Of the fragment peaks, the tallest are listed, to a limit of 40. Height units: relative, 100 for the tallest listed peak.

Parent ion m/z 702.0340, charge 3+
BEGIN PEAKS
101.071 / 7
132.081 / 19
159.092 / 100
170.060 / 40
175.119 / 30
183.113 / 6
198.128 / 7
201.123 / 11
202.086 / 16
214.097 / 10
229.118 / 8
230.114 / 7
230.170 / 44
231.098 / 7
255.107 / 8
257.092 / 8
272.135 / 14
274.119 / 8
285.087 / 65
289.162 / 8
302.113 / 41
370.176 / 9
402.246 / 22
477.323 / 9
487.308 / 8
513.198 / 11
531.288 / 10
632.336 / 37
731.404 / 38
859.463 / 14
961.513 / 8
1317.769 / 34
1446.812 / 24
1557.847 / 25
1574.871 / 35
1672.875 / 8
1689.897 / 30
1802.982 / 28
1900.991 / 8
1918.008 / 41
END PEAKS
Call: WDLDQEK(tmt)TQVTELNR [99%]
Modified residues: a TMT 6/10/11-plex tag on K7
Molecular formula: C88[13C]4H147N24[15N]O31
Precursor mass error: +0.1 ppm
Matched intensity: 76%
Backbone bonds with an ion: 13 of 14
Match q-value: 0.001
Protein match: Envoplakin (EVPL, Q92817)
Protein positions: 1483-1497
Taxon: Homo sapiens
What each peak is:
m/z 101.071: Q immonium
m/z 159.092: W immonium
m/z 175.119: y_1
m/z 183.113: int(VT-H2O)
m/z 201.123: int(VT)
m/z 229.118: int(DL)
m/z 230.114: int(TQ)
m/z 230.170: intact tag
m/z 231.098: int(TE)
m/z 272.135: y_2-NH3
m/z 274.119: a_2
m/z 289.162: y_2
m/z 302.113: b_2
m/z 402.246: y_3
m/z 487.308: int(EK(tmt))
m/z 531.288: y_4
m/z 632.336: y_5
m/z 731.404: y_6
m/z 859.463: y_7
m/z 1317.769: y_9
m/z 1446.812: y_10
m/z 1557.847: y_11-NH3
m/z 1574.871: y_11
m/z 1672.875: y_12-NH3
m/z 1689.897: y_12
m/z 1802.982: y_13
m/z 1900.991: y_14-NH3
m/z 1918.008: y_14

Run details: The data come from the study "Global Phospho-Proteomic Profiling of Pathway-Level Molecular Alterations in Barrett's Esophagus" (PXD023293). Taxonomy: Homo sapiens. Digestion protease: trypsin. Spectrometer: Q Exactive HF-X. These are deconvoluted peaks, so an ion of higher charge, the precursor included, can appear at its 1+ m/z.